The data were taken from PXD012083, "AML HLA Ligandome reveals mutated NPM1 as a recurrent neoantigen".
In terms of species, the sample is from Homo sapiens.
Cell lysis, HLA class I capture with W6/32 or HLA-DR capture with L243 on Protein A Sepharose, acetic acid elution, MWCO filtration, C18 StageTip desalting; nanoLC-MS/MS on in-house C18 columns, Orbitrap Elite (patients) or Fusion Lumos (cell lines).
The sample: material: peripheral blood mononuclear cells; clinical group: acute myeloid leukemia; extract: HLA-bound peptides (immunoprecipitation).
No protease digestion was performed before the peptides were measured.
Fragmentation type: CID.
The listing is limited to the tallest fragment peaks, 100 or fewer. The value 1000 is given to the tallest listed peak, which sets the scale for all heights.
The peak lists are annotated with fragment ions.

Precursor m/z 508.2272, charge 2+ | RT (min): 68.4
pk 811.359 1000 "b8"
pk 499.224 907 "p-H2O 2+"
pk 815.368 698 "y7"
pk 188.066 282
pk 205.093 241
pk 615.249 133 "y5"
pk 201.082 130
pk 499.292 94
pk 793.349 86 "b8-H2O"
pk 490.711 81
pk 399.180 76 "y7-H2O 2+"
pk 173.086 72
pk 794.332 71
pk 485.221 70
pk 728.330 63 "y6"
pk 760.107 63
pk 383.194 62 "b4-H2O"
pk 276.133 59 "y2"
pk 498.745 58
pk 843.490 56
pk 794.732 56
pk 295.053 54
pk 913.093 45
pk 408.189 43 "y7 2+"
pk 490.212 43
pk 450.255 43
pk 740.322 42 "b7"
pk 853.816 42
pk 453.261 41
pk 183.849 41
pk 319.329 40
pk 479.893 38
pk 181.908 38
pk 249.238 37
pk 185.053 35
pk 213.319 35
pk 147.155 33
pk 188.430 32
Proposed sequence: AESIDHSAW (near certain)
Modified residues: none
Molecular formula: C44H62N12O16
Intensity explained: 63%
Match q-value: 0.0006
Source protein: Vitamin K-dependent protein S (PROS1, P07225)
Species: Homo sapiens
Order not shown by the fragments: A1-E2, D5-S7